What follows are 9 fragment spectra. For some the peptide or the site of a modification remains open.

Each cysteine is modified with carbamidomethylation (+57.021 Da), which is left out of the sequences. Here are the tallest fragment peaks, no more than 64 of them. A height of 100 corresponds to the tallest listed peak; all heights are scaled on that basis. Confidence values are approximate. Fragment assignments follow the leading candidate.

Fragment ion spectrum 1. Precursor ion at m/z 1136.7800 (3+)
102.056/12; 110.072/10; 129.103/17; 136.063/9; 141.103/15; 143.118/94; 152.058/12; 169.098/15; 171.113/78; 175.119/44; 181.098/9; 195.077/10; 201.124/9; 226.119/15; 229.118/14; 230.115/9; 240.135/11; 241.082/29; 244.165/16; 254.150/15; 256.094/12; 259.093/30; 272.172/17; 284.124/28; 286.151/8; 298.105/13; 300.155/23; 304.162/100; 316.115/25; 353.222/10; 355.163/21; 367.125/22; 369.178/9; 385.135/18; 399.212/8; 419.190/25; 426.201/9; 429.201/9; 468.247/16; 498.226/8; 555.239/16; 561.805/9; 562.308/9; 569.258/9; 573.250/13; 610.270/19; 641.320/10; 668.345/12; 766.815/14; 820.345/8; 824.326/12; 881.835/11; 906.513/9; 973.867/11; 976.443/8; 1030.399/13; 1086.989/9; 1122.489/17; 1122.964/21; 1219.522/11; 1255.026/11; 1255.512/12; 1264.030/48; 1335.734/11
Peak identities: y1 (175.119); y2 (304.162); y3 (419.190); y7 (820.345); y8 (976.443); y11 (1219.522); y11(2+) (610.270); b2 (171.113); b3 (300.155); b4 (429.201); b6 (573.250); y2-H2O (286.151); y5-NH3(2+) (316.115); y14-H3PO4(2+) (766.815); y15-H3PO4(2+) (824.326); y16-H3PO4(2+) (881.835); b6-H2O (555.239); a2 (143.118); int. PA-CO (141.103); int. PA (169.098); int. SL (201.124); int. VE (229.118); int. EE-H2O (241.082); int. EE (259.093); int. PAD (284.124); int. PADA (355.163); int. PADAL (468.247); immonium E (102.056)
Best hit: AVEEGSLPADALLS[Phospho]DDDES[Phospho]DAGDRTANDDER
How sure: likely, 70%
Lower-ranked matches: AVEEGS[Phospho]LPADALLSDDDES[Phospho]DAGDRTANDDER - long shot, 20%
The site of the modification is ambiguous.

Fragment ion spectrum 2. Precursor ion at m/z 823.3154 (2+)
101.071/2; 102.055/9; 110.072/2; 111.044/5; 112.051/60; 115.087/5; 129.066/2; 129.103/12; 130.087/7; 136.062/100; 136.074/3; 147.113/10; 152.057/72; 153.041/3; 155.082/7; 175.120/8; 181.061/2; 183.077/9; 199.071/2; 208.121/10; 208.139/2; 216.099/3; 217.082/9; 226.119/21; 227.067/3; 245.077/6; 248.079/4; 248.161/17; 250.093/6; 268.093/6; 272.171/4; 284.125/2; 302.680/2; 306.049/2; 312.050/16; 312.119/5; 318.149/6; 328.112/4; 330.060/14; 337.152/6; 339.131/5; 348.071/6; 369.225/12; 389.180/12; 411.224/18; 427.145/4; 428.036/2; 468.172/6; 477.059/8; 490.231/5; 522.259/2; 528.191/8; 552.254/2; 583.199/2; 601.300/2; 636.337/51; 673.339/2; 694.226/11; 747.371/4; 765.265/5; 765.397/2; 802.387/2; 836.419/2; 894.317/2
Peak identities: y1 (147.113); y2 (248.161); y3 (411.224); y5 (636.337); y7 (836.419); b2 (183.077); b3 (312.119); b4 (427.145); b5 (528.191); y1-H2O (129.103); y1-NH3 (130.087); y4-NH3 (522.259); y6-H2O (747.371); a2 (155.082); a3 (284.125); int. PQY (389.180); int. PQYT (490.231); immonium Q (101.071); immonium E (102.055); immonium Y (136.074)
Best hit: [Gln->pyro-Glu]-QAEDTS[Phospho]DAEPQYTK
How sure: very likely, 85%
Lower-ranked matches: [Gln->pyro-Glu]-QAEDT[Phospho]SDAEPQYTK - long shot, 10%
The site of the modification is ambiguous.
Backbone bonds with an ion: 9 of 13

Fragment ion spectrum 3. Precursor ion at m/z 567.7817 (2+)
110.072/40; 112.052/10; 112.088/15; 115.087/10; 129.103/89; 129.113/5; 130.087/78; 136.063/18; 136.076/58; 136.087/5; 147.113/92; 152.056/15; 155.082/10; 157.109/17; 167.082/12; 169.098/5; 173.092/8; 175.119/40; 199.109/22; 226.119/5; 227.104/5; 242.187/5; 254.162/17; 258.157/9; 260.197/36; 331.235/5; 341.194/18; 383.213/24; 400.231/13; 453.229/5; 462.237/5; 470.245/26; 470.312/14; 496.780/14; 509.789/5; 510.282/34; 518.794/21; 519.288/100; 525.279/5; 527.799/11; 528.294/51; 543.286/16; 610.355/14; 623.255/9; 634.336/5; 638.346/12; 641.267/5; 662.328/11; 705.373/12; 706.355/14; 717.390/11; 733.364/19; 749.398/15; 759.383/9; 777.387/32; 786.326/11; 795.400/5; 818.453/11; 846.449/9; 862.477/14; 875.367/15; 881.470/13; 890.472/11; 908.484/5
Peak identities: y1 (147.113); y2 (260.197); y3 (331.235); b2 (258.157); b5 (641.267); b7 (875.367); y1-H2O (129.103); y1-NH3 (130.087); y2-H2O (242.187); b3-H3PO4 (341.194); b5-H3PO4 (543.286); b5-H2O (623.255); b6-H3PO4 (706.355); b6-H2O (786.326); b7-H3PO4 (777.387); b8-H3PO4 (890.472); a1 (129.113); precursor-H3PO4(2+) (518.794); immonium R-NH3 (112.088); immonium Y (136.076)
Best hit: RTT[Phospho]TTYALK
How sure: likely, 70%
Lower-ranked matches: RTTT[Phospho]TYALK - long shot, 15%
The site of the modification is ambiguous.

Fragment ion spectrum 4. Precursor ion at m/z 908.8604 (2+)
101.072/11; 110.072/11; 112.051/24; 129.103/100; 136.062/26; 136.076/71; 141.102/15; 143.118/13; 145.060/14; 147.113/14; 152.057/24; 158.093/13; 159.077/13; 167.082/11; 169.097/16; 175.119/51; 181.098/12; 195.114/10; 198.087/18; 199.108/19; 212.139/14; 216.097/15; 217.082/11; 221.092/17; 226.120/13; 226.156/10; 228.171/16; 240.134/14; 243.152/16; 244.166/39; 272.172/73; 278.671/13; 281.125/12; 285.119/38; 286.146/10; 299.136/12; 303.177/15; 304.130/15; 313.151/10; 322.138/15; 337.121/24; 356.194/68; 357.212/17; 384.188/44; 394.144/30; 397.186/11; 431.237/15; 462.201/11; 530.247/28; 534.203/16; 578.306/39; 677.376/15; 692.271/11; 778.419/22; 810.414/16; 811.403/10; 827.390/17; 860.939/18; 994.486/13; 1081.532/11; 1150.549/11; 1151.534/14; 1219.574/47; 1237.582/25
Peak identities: y1 (175.119); y2 (303.177); y3 (431.237); y4 (578.306); y5 (677.376); y6 (778.419); y8 (994.486); y9 (1081.532); b2 (145.060); b3 (216.097); y1-NH3 (158.093); y2-NH3 (286.146); y10-H3PO4 (1150.549); y11-H3PO4 (1237.582); b3-H2O (198.087); b4-H3PO4 (285.119); b5-H3PO4 (384.188); immonium Q (101.072)
Best hit: SGAS[Phospho]VSS[Phospho]SSETVFQQR
How sure: toss-up, 60%
Lower-ranked matches: SGAS[Phospho]VS[Phospho]SSSETVFQQR - long shot, 30%
The site of the modification is ambiguous.

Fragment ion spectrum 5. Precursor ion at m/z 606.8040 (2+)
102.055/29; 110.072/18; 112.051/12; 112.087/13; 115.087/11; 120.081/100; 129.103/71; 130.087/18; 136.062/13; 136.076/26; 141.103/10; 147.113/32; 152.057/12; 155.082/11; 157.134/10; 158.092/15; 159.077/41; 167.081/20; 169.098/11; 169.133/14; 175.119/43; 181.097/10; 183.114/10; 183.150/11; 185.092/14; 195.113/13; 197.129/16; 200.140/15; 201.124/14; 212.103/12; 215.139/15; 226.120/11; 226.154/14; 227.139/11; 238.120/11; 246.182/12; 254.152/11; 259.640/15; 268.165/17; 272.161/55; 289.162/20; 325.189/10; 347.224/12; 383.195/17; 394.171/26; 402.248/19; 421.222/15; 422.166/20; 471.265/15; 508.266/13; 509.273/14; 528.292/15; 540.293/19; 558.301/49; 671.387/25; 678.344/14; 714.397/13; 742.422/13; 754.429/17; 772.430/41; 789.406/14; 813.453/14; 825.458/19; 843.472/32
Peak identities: y1 (175.119); y3 (289.162); y4 (402.248); b2 (159.077); b3 (272.161); y1-NH3 (158.092); y5-H3PO4 (471.265); y6-H3PO4 (558.301); y7-H3PO4 (671.387); y8-H3PO4 (772.430); y9-H3PO4 (843.472); b3-H2O (254.152); b4-H2O (325.189); immonium R-NH3 (112.087)
Best hit: TGLATLSS[Phospho]IGGR
How sure: likely, 80%
Lower-ranked matches: TGLATLS[Phospho]SIGGR - long shot, 15%
The site of the modification is ambiguous.

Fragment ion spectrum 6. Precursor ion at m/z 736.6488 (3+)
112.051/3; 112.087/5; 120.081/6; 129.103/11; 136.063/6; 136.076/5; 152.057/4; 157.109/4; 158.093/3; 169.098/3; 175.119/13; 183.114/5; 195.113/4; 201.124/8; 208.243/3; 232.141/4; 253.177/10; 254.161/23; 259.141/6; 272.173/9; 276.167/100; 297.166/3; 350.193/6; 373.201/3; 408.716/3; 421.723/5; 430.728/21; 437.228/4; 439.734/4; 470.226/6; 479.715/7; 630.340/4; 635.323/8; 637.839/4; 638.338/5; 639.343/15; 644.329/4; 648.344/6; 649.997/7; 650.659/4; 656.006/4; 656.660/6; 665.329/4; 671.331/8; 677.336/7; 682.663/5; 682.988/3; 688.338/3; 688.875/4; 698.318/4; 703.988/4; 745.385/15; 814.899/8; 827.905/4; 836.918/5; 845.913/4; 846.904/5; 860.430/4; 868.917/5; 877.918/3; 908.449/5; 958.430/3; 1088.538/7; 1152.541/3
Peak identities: y1 (175.119); y2 (276.167); y7 (745.385); y7(2+) (373.201); y8 (908.449); y10 (1152.541); b2 (254.161); y1-H2O (157.109); y1-NH3 (158.093); y2-NH3 (259.141); y10-CH4SO (1088.538); b3-H2O (350.193); b4-H3PO4 (437.228); b5-H3PO4(2+) (297.166); b8-H3PO4 (958.430); b8-H3PO4(2+) (479.715); precursor-H3PO4(3+) (703.988); int. SL-H2O (183.114); int. SL (201.124); int. PGSLD (470.226); immonium R-NH3 (112.087); immonium Y (136.076)
Best hit: RPNS[Phospho]RPTS[Phospho]PM[Oxidation]YPGSLDTR
How sure: very likely, 90%
Lower-ranked matches: RPNS[Phospho]RPT[Phospho]SPM[Oxidation]YPGSLDTR - long shot, 5%
The site of the modification is ambiguous.
Backbone bonds with an ion: 6 of 17

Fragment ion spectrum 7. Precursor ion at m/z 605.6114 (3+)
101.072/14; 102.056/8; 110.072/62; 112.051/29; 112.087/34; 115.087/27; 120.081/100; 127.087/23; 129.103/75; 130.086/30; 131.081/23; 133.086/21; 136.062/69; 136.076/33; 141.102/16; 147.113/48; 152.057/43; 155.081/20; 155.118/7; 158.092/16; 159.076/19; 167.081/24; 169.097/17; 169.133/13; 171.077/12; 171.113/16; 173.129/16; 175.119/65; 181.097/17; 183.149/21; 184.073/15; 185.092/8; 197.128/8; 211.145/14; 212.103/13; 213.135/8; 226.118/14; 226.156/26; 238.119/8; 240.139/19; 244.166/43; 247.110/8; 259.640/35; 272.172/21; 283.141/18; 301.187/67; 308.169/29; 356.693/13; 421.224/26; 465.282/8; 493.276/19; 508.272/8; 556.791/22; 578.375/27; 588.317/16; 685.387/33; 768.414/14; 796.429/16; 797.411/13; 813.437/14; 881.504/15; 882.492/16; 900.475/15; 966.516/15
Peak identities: y1 (147.113); y3 (301.187); y5 (588.317); y6 (685.387); y8 (813.437); y9 (900.475); b2 (159.076); y1-H2O (129.103); y1-NH3 (130.086); y8-NH3 (796.429); a2 (131.081); int. GAP (226.118); immonium R-NH3 (112.087); immonium F (120.081)
Best hit: SAFGAS[Phospho]SGGLSGAPMRPGK
How sure: toss-up, 55%
Lower-ranked matches: SAFGASS[Phospho]GGLSGAPMRPGK - long shot, 20%; S[Phospho]AFGASSGGLSGAPMRPGK - long shot, 10%
The site of the modification is ambiguous.

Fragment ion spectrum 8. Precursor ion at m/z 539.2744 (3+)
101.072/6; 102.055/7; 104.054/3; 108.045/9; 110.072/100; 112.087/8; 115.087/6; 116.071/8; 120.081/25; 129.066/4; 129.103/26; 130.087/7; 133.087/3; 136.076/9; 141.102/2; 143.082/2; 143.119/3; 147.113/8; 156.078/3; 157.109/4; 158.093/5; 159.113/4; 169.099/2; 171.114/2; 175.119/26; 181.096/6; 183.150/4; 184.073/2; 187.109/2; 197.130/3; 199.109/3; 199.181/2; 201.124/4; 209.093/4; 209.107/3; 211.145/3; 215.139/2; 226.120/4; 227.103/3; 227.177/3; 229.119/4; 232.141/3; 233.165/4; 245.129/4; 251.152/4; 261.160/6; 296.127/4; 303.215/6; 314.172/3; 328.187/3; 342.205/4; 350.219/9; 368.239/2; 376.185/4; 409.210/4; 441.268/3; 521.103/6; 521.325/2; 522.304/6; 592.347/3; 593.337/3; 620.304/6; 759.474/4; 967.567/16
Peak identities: y1 (147.113); y3 (376.185); y5 (620.304); b3 (350.219); b5 (592.347); y1-H2O (129.103); y1-NH3 (130.087); immonium Q (101.072); immonium E (102.055); immonium H (110.072); immonium F (120.081)
Best hit: LVHIEFEQPFNDK
How sure: very likely, 90%
Backbone bonds with an ion: 5 of 12

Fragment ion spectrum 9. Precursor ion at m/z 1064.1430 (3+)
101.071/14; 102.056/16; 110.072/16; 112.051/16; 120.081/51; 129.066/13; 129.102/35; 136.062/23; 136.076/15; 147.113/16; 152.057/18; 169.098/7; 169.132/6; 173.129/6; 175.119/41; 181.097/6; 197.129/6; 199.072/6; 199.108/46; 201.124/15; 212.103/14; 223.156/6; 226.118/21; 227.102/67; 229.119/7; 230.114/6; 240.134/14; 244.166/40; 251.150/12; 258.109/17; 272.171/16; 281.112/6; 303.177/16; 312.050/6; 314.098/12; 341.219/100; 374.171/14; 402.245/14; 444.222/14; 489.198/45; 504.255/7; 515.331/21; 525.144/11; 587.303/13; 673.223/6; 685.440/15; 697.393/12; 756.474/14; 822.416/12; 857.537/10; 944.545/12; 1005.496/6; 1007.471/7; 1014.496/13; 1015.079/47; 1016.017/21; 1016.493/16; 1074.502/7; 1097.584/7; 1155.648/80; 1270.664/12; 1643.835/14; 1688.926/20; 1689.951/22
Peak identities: y1 (175.119); y2 (303.177); y3 (402.245); y4 (515.331); y6 (685.440); y7 (756.474); y9 (944.545); y11 (1155.648); y12 (1270.664); y15 (1643.835); y15(2+) (822.416); b2 (230.114); b2-H2O (212.103); b4-NH3 (525.144); a1 (101.071); int. LVQ (341.219); int. PEF (374.171); int. PEFD (489.198); immonium E (102.056); immonium F (120.081)
Best hit: QTT[Phospho]MMSNASDDTAIPEFDPNSTAGILVQR
How sure: toss-up, 60%
Lower-ranked matches: QT[Phospho]TMMSNASDDTAIPEFDPNSTAGILVQR - long shot, 15%; QTTMMS[Phospho]NASDDTAIPEFDPNSTAGILVQR - long shot, 10%
The site of the modification is ambiguous.

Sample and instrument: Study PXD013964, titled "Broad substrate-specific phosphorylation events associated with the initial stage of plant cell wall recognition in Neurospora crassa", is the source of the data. The sample was sourced from Neurospora crassa. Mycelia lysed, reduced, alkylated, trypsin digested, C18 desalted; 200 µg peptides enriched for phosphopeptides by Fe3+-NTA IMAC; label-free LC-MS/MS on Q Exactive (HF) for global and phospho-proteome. Enzyme: trypsin.